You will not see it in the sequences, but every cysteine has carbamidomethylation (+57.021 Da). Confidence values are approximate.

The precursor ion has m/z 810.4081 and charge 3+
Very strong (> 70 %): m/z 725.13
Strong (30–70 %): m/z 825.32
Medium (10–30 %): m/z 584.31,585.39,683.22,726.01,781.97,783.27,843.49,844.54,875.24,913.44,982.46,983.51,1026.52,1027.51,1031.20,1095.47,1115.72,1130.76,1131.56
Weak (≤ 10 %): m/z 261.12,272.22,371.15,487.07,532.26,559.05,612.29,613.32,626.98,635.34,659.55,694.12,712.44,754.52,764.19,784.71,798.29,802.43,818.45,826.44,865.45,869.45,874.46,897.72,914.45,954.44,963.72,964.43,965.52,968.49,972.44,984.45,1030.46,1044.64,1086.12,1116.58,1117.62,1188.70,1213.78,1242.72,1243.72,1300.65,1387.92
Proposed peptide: TDRYVYDLSEGSAEMKPLLGGK, 0.99
Calculated mass: 2428.1944 Da | Neutral mass: 2428.202 Da
Peak labels:
- 261.12: y3
- 584.31: y6
- 585.39: y6+i
- 635.34: b5
- 712.44: y7
- 798.29: b6
- 825.32: y8-18
- 843.49: y8
- 913.44: b7
- 914.45: b7+i
- 954.44: y9-18
- 972.44: y9
- 1026.52: b8 or y10-17
- 1095.47: b9-18
- 1130.76: y11
- 1242.72: b10
- 1243.72: b10+i

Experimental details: The sample is from Cutibacterium granulosum DSM 20700. Proteolytic enzyme: trypsin. Instrument and fragmentation method: Orbitrap Fusion Lumos, CID. MS2 resolution: low (0.5 m/z tolerance).